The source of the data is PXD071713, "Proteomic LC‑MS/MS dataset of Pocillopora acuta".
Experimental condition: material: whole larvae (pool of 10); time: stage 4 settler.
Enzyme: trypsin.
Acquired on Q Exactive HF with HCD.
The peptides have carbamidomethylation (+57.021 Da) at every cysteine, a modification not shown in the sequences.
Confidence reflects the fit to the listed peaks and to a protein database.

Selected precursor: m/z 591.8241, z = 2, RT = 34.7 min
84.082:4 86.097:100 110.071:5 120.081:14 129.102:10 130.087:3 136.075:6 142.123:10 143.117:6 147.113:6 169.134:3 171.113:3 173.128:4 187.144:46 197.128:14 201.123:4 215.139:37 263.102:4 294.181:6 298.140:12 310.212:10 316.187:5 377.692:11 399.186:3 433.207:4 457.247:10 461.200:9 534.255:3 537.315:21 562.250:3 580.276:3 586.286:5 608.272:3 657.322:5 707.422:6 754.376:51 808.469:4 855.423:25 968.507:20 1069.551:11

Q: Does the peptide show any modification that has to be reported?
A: No modifications to list.

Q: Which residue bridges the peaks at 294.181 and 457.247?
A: The distance between the peaks is 163.066, which fits the residue mass of tyrosine (Y), 163.063.

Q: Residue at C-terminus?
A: Lysine, i.e. K.

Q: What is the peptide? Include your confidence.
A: ITITPAEYFK
Estimated probability: 99%

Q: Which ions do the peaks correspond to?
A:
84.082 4 Imm-K-NH3
86.097 100 Imm-L/I
110.071 5 n/a
120.081 14 Imm-F
129.102 10 y1-H2O
130.087 3 y1-NH3
136.075 6 Imm-Y
142.123 10 n/a
143.117 6 n/a
147.113 6 y1
169.134 3 n/a
171.113 3 n/a
173.128 4 n/a
187.144 46 a2
197.128 14 b2-H2O
201.123 4 n/a
215.139 37 b2
263.102 4 n/a
294.181 6 y2
298.140 12 internal-PAE
310.212 10 b3-H2O
316.187 5 internal-TIT
377.692 11 y6++
399.186 3 internal-TPAE
433.207 4 n/a
457.247 10 y3
461.200 9 internal-PAEY
534.255 3 n/a
537.315 21 n/a
562.250 3 n/a
580.276 3 n/a
586.286 5 y4
608.272 3 internal-PAEYF
657.322 5 y5
707.422 6 n/a
754.376 51 y6
808.469 4 n/a
855.423 25 y7
968.507 20 y8
1069.551 11 y9
Likely also present: FDLTGIPPAPR, charge 2, m/z 592.33; its peaks: b2 = 263.102, b5 = 534.255, y5 = 537.315, y7 = 707.422, y8 = 808.469